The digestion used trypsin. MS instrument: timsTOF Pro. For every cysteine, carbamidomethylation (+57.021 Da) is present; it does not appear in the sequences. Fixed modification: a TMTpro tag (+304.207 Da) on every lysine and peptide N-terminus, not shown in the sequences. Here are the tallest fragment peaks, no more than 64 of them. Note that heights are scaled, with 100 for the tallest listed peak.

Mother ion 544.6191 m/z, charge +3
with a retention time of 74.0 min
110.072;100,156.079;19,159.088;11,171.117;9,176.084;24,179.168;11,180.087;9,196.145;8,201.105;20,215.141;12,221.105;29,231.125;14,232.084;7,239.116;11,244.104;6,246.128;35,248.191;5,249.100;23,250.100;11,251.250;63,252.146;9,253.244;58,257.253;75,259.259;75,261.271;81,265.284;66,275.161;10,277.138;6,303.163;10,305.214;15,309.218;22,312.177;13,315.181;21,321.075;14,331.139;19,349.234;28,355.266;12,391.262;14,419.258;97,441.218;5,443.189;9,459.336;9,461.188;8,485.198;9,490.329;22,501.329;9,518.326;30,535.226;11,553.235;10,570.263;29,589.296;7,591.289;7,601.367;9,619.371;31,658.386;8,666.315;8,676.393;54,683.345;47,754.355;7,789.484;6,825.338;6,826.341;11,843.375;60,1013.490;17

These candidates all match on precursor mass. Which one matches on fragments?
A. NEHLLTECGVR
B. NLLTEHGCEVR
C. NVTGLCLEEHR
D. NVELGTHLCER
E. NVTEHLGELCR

C. Matched fragment ions of the b and y series: 2 for A, 1 for B, 11 for C, 2 for D and 4 for E.

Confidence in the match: 0.99
Identified fragments: 110.072 imm. H, 305.214 intact tag, 312.177 y2, 391.262 a1, 419.258 b1, 441.218 y3, 490.329 a2, 518.326 b2, 553.235 y4-NH3, 570.263 y4, 601.367 b3-H2O, 619.371 b3, 658.386 b4-H2O, 666.315 y5-NH3, 676.393 b4, 683.345 y5, 789.484 b5, 826.341 y6-NH3, 843.375 y6, 1013.490 y8